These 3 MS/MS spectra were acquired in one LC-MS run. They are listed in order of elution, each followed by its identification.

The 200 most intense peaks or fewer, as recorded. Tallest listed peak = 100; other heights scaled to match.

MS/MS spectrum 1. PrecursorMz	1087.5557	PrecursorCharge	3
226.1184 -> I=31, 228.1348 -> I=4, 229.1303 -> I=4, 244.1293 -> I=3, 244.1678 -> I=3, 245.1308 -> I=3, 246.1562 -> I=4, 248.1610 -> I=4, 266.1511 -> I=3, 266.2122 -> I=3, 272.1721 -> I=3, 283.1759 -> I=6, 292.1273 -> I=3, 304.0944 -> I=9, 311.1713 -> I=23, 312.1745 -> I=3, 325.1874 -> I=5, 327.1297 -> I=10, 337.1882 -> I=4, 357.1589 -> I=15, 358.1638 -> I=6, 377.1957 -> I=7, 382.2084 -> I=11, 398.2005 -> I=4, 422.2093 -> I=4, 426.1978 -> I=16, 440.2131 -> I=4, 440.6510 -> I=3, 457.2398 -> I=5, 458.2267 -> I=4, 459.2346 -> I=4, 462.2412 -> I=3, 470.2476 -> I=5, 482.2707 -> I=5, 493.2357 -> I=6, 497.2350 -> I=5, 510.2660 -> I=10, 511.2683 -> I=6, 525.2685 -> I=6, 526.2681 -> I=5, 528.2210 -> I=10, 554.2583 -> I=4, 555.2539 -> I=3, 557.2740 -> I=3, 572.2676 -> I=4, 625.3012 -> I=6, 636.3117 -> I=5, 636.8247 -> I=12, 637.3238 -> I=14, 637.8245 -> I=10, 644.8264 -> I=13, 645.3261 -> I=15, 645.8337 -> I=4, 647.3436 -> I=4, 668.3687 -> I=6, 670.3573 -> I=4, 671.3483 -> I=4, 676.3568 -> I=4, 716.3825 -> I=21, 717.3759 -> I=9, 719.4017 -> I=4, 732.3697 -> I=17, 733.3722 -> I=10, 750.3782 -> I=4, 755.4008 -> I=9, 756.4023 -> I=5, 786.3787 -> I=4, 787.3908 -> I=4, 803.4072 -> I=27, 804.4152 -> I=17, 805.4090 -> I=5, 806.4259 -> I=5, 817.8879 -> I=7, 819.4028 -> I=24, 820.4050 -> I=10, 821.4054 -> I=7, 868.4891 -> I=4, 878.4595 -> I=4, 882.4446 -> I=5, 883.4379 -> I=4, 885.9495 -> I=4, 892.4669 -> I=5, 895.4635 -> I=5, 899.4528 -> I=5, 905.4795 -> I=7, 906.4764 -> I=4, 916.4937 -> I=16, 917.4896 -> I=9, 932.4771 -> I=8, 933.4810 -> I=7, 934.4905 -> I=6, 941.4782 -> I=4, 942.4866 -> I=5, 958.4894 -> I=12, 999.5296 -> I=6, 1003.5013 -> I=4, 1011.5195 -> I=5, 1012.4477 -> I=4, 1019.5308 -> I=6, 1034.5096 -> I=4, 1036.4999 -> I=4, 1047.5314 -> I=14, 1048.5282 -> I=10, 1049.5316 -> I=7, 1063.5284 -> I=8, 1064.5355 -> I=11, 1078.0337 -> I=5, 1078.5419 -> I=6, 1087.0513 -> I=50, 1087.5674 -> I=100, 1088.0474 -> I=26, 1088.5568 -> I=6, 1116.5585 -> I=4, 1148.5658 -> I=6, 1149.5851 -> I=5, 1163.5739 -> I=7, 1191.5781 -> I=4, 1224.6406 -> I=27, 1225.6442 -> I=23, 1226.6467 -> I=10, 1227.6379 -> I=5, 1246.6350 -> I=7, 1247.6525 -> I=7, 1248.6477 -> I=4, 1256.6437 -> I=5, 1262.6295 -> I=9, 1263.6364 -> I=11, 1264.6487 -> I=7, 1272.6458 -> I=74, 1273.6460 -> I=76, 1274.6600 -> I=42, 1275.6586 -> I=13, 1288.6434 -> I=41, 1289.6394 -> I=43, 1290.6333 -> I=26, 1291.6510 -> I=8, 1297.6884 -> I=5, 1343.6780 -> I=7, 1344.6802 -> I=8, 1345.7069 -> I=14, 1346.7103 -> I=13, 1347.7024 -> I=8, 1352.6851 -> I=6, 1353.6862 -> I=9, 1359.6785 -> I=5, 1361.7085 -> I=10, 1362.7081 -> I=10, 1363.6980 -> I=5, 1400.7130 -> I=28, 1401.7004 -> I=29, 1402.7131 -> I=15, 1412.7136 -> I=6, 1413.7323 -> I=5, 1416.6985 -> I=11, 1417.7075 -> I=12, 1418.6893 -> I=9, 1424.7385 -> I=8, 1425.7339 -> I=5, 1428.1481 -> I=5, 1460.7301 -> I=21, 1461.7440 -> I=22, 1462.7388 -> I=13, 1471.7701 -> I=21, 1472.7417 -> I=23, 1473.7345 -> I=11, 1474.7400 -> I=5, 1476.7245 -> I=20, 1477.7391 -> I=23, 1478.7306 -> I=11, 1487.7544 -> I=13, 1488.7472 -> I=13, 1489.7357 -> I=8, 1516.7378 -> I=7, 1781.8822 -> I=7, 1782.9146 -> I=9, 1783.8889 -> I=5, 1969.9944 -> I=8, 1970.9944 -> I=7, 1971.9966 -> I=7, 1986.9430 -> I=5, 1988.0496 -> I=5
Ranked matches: {"KTTM(ox)TLNVNSGVVDPNVAGAPQMLSPLEMAR at M+3": "90%"}
Formula: C137H233N39O46S3
Bonds covered: 16 of 30
Order not shown by the fragments: K1-V8, S10-G11, N16-A18, P21-Q22, P26-E28, A30-R31
Ion assignments: y2+ (246.1562), y3+ (377.1957), y6+ (716.3825), y7+ (803.4072), y8+ (916.4937), y9+ (1047.5314), y11+ (1272.6458), y11++ (636.8247), y12+ (1343.6780), y13+ (1400.7130), y17+ (1781.8822), b8+ (905.4795), b9+ (1019.5308), b9++ (510.2660), b11+ (1163.5739), b12+ (1262.6295), b13+ (1361.7085), b14+ (1476.7245), b15++ (787.3908), y2-NH3+ (229.1303), y7-NH3+ (786.3787), y8-NH3+ (899.4528), y17-H2O++ (882.4446), b13-NH3+ (1344.6802), GAP internal (226.1184), VAG internal (228.1348), SGV internal (244.1293), PNV internal (311.1713), DPN internal (327.1297), PQM internal (357.1589), PNVA internal (382.2084), VDPN internal (426.1978), PQMLS internal (557.2740), PNV internal isotope (312.1745), PQM internal isotope (358.1638), y11++ isotope (637.3238), y11++ 2nd isotope (637.8245), y7+ isotope (804.4152), b8+ isotope (906.4764), y8+ isotope (917.4896), y9+ isotope (1048.5282), y9+ 2nd isotope (1049.5316), b12+ isotope (1263.6364), b12+ 2nd isotope (1264.6487), y11+ isotope (1273.6460), y11+ 2nd isotope (1274.6600), y11+ 3rd isotope (1275.6586), b13+ isotope (1362.7081), b14+ isotope (1477.7391), b14+ 2nd isotope (1478.7306)

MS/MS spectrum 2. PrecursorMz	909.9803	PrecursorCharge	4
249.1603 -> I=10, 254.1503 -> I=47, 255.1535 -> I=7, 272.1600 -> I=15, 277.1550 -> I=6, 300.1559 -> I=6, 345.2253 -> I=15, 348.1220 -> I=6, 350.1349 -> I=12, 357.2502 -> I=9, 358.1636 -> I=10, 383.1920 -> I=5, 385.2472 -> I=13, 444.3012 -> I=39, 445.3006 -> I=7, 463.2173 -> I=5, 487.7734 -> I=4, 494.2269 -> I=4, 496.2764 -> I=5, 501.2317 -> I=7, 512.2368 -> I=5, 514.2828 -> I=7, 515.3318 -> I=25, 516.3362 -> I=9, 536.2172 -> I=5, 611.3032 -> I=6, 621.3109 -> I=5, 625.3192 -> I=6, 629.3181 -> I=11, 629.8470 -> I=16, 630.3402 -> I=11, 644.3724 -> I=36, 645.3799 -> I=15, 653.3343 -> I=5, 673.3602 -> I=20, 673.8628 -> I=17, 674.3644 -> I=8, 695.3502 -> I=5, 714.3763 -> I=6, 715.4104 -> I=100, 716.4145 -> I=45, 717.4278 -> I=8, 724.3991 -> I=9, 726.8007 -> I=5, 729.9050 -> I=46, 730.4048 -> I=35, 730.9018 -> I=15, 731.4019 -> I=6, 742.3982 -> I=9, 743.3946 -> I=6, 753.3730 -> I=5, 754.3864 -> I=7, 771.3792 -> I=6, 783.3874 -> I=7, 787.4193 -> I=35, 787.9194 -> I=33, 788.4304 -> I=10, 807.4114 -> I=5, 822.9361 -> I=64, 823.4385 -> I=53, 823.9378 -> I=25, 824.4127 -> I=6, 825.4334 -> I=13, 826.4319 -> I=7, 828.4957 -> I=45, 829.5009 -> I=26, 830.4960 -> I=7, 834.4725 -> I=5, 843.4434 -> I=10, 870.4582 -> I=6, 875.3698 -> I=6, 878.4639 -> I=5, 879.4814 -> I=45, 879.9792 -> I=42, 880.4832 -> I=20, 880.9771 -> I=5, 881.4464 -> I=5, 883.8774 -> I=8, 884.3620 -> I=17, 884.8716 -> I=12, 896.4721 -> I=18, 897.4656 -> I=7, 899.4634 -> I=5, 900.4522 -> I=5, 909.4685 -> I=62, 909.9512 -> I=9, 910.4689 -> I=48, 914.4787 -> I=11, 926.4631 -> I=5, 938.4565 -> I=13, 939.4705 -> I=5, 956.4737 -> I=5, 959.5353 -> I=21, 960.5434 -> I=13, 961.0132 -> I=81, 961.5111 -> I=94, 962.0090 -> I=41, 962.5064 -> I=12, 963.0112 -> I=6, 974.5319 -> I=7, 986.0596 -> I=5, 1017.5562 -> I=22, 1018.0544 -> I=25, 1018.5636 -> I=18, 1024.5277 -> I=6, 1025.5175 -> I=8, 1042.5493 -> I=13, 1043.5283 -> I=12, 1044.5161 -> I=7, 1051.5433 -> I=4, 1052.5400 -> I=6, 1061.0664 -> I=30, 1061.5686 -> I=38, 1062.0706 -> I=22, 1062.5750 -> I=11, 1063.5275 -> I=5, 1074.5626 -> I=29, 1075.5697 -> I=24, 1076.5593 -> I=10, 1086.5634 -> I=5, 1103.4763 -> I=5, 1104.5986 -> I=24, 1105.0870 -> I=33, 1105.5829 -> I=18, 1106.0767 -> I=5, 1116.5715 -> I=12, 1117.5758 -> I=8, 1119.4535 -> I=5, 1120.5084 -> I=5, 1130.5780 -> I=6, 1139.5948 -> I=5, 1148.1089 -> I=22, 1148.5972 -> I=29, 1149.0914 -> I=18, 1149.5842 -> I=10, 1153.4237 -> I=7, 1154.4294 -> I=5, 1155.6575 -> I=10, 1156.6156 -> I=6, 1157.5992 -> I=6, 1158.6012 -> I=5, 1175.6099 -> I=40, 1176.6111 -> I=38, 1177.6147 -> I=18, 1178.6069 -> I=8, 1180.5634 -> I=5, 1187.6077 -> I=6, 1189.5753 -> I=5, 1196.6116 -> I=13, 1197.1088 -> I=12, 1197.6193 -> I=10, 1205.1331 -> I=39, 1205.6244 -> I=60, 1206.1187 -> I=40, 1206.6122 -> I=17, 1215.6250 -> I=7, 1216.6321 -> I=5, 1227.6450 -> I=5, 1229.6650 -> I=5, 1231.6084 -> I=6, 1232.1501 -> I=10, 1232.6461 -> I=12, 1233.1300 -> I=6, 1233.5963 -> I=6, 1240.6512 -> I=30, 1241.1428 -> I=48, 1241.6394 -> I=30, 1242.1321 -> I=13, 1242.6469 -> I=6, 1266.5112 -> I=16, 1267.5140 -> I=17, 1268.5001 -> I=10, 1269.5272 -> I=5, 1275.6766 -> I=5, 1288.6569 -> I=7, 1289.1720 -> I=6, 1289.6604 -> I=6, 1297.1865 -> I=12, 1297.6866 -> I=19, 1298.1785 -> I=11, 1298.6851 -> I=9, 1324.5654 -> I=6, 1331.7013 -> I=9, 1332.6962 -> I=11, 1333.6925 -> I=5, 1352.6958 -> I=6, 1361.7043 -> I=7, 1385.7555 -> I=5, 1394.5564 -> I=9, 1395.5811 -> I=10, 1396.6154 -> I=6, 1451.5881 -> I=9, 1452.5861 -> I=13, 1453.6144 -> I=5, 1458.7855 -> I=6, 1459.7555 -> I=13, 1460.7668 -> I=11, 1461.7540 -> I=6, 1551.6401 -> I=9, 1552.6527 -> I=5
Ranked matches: {"ATVIEDLTAQLANSSSIYLADISGLNAGVTSDLRR at M+2": "95%"}
Formula: C155H260N44O56
Bonds covered: 23 of 34
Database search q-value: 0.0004
Order not shown by the fragments: A1-V3, G24-N26, A27-D32, L33-R35
Ion assignments: y3+ (444.3012), y9+ (974.5319), y9++ (487.7734), y12++ (629.8470), y13++ (673.3602), y14+ (1458.7855), y14++ (729.9050), y15++ (787.4193), y16++ (822.9361), y17++ (879.4814), y18++ (961.0132), y19++ (1017.5562), y20++ (1061.0664), y21++ (1104.5986), y22++ (1148.1089), y23++ (1205.1331), y24++ (1240.6512), y25++ (1297.1865), b3+ (272.1600), b4+ (385.2472), b5+ (514.2828), b6+ (629.3181), b7+ (742.3982), b8+ (843.4434), b9+ (914.4787), b10+ (1042.5493), y17-H2O++ (870.4582), y20-NH3++ (1052.5400), y22-NH3++ (1139.5948), y23-NH3++ (1196.6116), y24-NH3++ (1232.1501), y25-NH3++ (1288.6569), y26-NH3++ (1352.6958), b3-H2O+ (254.1503), b5-H2O+ (496.2764), b6-H2O+ (611.3032), b7-H2O+ (724.3991), b8-H2O+ (825.4334), b9-H2O+ (896.4721), b10-H2O+ (1024.5277), b10-NH3+ (1025.5175), a4+ (357.2502), IY-CO internal (249.1603), IY internal (277.1550), LAD internal (300.1559), IED internal (358.1636), YLAD internal (463.2173), b3-H2O+ isotope (255.1535), y3+ isotope (445.3006), y13++ isotope (673.8628), y13++ 2nd isotope (674.3644), y14++ isotope (730.4048), y14++ 2nd isotope (730.9018), y14++ 3rd isotope (731.4019), y15++ isotope (787.9194), y16++ isotope (823.4385), y16++ 2nd isotope (823.9378), b8-H2O+ isotope (826.4319), y17++ isotope (879.9792), y17++ 2nd isotope (880.4832), y17++ 3rd isotope (880.9771), y18++ isotope (961.5111), y18++ 2nd isotope (962.0090), y18++ 3rd isotope (962.5064), y19++ isotope (1018.0544), y19++ 2nd isotope (1018.5636), y20++ isotope (1061.5686), y20++ 2nd isotope (1062.0706), y20++ 3rd isotope (1062.5750), y23-NH3++ isotope (1197.1088), y23-NH3++ 2nd isotope (1197.6193), y23++ isotope (1205.6244), y23++ 2nd isotope (1206.1187), y23++ 3rd isotope (1206.6122), y24-NH3++ isotope (1232.6461), y24++ isotope (1241.1428), y24++ 2nd isotope (1241.6394), y24++ 3rd isotope (1242.1321), y25++ isotope (1297.6866), y25++ 2nd isotope (1298.1785), y25++ 3rd isotope (1298.6851)

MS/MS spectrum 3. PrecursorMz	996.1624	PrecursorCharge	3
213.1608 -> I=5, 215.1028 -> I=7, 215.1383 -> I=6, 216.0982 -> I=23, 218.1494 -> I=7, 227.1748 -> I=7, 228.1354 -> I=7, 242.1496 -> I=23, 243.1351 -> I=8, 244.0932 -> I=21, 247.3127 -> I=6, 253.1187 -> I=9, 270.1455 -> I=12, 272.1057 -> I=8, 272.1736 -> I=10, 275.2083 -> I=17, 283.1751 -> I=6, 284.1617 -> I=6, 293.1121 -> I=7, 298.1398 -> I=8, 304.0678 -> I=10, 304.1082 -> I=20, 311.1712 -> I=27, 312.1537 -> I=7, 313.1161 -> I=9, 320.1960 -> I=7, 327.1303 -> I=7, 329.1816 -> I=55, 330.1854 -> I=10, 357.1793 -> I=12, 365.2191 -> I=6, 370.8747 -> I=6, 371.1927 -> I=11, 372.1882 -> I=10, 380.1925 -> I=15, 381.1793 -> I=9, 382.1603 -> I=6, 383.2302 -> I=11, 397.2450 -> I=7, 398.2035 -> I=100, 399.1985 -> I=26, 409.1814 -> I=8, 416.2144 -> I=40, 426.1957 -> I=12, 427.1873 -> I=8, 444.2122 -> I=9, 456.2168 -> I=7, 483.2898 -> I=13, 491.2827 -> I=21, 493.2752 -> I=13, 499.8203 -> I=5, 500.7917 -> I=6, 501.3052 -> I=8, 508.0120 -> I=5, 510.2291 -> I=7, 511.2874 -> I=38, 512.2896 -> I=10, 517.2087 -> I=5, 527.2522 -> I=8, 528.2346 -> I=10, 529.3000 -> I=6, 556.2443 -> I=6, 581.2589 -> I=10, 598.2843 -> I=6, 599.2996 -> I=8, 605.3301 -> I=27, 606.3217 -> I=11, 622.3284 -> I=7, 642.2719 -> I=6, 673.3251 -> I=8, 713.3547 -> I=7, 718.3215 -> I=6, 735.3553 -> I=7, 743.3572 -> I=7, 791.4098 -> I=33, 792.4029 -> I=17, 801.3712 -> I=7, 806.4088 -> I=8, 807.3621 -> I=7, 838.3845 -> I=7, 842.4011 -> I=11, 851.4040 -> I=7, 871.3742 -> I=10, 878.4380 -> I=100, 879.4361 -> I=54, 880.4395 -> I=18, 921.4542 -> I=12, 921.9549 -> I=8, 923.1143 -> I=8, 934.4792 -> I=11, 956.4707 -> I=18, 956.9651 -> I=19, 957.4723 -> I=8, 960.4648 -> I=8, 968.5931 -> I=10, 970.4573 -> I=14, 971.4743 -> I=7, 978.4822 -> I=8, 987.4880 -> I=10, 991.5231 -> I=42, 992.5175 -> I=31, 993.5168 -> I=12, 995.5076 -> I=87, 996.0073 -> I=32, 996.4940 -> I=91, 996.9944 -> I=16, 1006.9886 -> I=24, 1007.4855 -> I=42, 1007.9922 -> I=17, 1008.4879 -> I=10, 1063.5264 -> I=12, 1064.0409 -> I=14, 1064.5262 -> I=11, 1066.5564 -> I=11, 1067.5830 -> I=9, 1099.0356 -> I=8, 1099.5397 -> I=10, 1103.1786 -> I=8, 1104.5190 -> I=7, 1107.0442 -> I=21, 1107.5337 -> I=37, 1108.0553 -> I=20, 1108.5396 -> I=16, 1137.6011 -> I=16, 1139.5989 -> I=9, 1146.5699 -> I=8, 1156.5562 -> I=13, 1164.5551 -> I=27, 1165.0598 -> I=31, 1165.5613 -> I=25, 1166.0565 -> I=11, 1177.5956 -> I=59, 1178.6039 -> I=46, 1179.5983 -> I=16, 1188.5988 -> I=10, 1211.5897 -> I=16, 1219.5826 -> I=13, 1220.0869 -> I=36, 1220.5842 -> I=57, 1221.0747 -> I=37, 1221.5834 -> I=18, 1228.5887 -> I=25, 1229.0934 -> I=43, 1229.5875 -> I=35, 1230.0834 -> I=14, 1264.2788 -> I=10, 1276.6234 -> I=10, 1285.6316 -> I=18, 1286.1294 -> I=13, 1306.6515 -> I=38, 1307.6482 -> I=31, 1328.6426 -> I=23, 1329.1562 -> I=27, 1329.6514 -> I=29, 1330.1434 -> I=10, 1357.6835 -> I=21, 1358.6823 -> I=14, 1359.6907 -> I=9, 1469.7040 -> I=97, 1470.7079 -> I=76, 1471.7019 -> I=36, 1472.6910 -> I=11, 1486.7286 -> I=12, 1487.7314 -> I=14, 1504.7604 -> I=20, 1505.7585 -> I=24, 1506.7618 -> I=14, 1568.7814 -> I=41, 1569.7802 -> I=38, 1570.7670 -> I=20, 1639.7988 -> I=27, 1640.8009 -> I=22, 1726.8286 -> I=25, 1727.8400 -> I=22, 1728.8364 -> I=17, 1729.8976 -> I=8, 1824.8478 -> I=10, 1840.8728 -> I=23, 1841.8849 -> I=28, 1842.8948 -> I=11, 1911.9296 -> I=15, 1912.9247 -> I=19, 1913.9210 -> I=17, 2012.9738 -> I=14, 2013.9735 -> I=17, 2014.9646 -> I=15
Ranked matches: {"SLQSIQDSLTANSAVYEWISWNSEKK at M+2": "98%"}
Formula: C132H202N34O45
Bonds covered: 21 of 25
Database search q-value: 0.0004
Order not shown by the fragments: S1-Q3, S23-E24
Ion assignments: y2+ (275.2083), y4+ (491.2827), y5+ (605.3301), y6+ (791.4098), y7+ (878.4380), y8+ (991.5231), y9+ (1177.5956), y10+ (1306.6515), y11+ (1469.7040), y11++ (735.3553), y12+ (1568.7814), y13+ (1639.7988), y14+ (1726.8286), y15+ (1840.8728), y16+ (1911.9296), y16++ (956.4707), y17+ (2012.9738), y17++ (1006.9886), y18++ (1063.5264), y19++ (1107.0442), y20++ (1164.5551), y21++ (1228.5887), y23++ (1328.6426), b3+ (329.1816), b4+ (416.2144), b5+ (529.3000), y21-H2O++ (1219.5826), y21-NH3++ (1220.0869), y22-NH3++ (1276.6234), b3-H2O+ (311.1712), b3-NH3+ (312.1537), b4-H2O+ (398.2035), b5-H2O+ (511.2874), b8-NH3+ (842.4011), a5+ (501.3052), LT internal (215.1383), QS internal (216.0982), LQ internal (242.1496), QD internal (244.0932), YE internal (293.1121), IQD internal (357.1793), NSAV internal (372.1882), SIQD internal (444.2122), b3+ isotope (330.1854), b5-H2O+ isotope (512.2896), y7+ isotope (879.4361), y7+ 2nd isotope (880.4395), y16++ isotope (956.9651), y16++ 2nd isotope (957.4723), y17++ isotope (1007.4855), y17++ 2nd isotope (1007.9922), y17++ 3rd isotope (1008.4879), y20++ isotope (1165.0598), y20++ 2nd isotope (1165.5613), y20++ 3rd isotope (1166.0565), y9+ isotope (1178.6039), y9+ 2nd isotope (1179.5983), y21-NH3++ isotope (1220.5842), y21++ isotope (1229.0934), y21++ 2nd isotope (1229.5875), y21++ 3rd isotope (1230.0834), y10+ isotope (1307.6482), y11+ isotope (1470.7079), y11+ 2nd isotope (1471.7019), y12+ isotope (1569.7802), y13+ isotope (1640.8009), y14+ isotope (1727.8400), y14+ 2nd isotope (1728.8364), y15+ isotope (1841.8849), y15+ 2nd isotope (1842.8948), y16+ isotope (1912.9247), y16+ 2nd isotope (1913.9210), y17+ isotope (2013.9735), y17+ 2nd isotope (2014.9646)

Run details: Taxon: Maribacter sp. MAR_2009_72. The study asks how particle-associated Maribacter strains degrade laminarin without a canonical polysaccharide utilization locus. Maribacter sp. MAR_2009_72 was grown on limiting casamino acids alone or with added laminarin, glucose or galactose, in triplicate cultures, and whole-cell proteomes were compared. The protein sample was treated with trypsin for digestion. The instrument was Q Exactive HF, and the fragmentation method was HCD.